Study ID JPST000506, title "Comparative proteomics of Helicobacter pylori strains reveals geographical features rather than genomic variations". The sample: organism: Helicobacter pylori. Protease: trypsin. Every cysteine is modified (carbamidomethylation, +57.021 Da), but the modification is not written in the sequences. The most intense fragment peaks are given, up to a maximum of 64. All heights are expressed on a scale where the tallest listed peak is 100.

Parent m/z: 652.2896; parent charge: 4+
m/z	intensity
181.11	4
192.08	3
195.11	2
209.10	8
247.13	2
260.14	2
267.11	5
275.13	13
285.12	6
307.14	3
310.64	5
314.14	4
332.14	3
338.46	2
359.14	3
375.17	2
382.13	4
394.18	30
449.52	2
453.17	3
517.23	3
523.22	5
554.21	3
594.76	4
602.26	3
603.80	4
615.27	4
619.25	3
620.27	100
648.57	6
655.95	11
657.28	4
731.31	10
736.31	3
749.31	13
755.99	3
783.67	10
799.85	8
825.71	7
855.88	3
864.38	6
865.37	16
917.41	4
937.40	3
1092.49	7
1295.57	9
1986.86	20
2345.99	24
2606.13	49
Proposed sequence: MKDEHNQEHDHLSQKEPESCK [almost certain, 99%]
Formula: C105H164N34O40S2; Precursor error: +0.3 ppm; Backbone bonds with an ion: 11 of 20; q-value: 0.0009; Taxon: Helicobacter pylori; Measured neutral mass: 2605.129 Da; Order not shown by the fragments: E4-H5, N6-L12, S13-Q14, C20-K21
Annotation:
mz,ion
260.14,b2
267.11,internal-EH
307.14,y2
310.64,y5++
314.14,internal-PES
375.17,b3
382.13,internal-DEH
394.18,y3
523.22,y4
602.26,y5-H2O
620.27,y5
655.95,y16+++
731.31,y6-H2O
749.31,y6
825.71,y20+++
865.37,b14++
917.41,y15-H2O++
1092.49,y9
1986.86,b16
2606.13,p